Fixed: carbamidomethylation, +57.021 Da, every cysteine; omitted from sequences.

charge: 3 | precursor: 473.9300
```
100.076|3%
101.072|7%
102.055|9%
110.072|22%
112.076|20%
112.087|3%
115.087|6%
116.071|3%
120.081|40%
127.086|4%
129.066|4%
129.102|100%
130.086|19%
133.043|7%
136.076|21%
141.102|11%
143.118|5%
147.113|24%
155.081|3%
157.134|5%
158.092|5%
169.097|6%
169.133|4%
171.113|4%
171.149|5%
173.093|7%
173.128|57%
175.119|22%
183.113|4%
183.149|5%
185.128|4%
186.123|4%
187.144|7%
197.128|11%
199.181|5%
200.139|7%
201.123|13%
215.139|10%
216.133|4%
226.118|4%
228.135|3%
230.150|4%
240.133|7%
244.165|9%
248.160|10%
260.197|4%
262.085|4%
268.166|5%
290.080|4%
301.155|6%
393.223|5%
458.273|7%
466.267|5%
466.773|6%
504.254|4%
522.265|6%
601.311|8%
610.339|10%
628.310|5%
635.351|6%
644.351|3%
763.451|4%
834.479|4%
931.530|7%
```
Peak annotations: 147.11 y1, 248.16 y2, 610.34 y10^2, 201.12 b2, 129.10 y1-18, 130.09 y1-17, 230.15 y2-18, 116.07 y2-17^2, 183.11 b2-18, 173.13 a2, 102.06 imm E, 133.04 imm C(cam)
Top hit: SLCEKAKEILTK - 0.90
Mods: only the fixed ones; Theoretical neutral mass: 1418.7803 Da; Precursor mass error: -8.5 ppm; Cleavages seen: 3 of 11; Precursor neutral mass: 1418.768 Da; Order taken from the database: S1-L2, C3-L10

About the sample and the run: This one is from Homo sapiens. Sample conditions: material: peripheral blood mononuclear cells; treatment: inflammatory stimulation plus dexamethasone; extract: cytoplasmic proteins. Peptides were produced with trypsin as the protease. Fragmentation mode: HCD.